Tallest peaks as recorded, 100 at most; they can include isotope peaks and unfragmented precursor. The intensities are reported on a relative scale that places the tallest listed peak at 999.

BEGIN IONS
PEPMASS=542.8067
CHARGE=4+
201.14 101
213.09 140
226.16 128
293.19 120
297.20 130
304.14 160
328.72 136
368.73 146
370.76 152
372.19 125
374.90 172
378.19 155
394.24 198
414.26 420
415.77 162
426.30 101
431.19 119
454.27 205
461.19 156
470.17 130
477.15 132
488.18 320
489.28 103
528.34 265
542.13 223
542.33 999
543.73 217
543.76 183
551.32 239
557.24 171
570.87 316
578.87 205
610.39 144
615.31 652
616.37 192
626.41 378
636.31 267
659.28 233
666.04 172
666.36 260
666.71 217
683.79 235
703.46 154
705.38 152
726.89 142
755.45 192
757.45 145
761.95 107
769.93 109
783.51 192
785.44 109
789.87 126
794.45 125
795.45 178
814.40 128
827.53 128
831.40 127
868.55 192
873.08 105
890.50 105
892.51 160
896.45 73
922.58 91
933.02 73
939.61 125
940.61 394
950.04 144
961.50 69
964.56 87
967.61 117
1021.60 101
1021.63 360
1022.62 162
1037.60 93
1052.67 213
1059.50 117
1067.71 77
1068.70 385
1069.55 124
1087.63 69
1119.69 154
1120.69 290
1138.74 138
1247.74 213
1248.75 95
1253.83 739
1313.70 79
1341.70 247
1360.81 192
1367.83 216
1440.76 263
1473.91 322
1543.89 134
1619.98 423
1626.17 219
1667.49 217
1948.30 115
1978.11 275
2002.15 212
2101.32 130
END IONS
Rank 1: TAPDYFLLQVLLKFRTDK
Est. probability: 0.90
Molecular formula: C103H162N24O27
Share of listed intensity explained: 12%
Bond coverage: 10 of 17
From protein: SUMO-activating enzyme subunit 1 (Sae1, Q9R1T2)
Protein's organism: Mus musculus
Order not fixed by the main ion series: T1-A2, Y5-F6, V10-L11, F14-K18
Fragment ions: 666.36 = y5, 794.45 = y6, 454.27 = y7^2, 1119.69 = y9, 1247.74 = y10, 1360.81 = y11, 1473.91 = y12, 892.51 = y14^2, 950.04 = y15^2, 666.04 = y16^3, 890.50 = y7-NH3, 1978.11 = y16-H2O, 1248.75 = y10 13C

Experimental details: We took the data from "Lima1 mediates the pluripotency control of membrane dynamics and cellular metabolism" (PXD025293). The biological source of the sample is Mus musculus. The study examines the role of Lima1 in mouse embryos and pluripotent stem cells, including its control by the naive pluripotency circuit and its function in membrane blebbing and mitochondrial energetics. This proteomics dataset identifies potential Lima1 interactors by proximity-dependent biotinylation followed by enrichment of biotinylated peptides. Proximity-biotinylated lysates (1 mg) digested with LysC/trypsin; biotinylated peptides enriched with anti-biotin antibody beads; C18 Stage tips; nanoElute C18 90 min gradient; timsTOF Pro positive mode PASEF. Sample details: treatment: proximity-dependent biotinylation of Lima1 interactors; extract: anti-biotin antibody enrichment of biotinylated peptides. Peptides were produced with trypsin as the protease. Acquisition instrument: timsTOF Pro. Processing: isotope clusters collapsed and converted to charge 1; other peaks left as measured.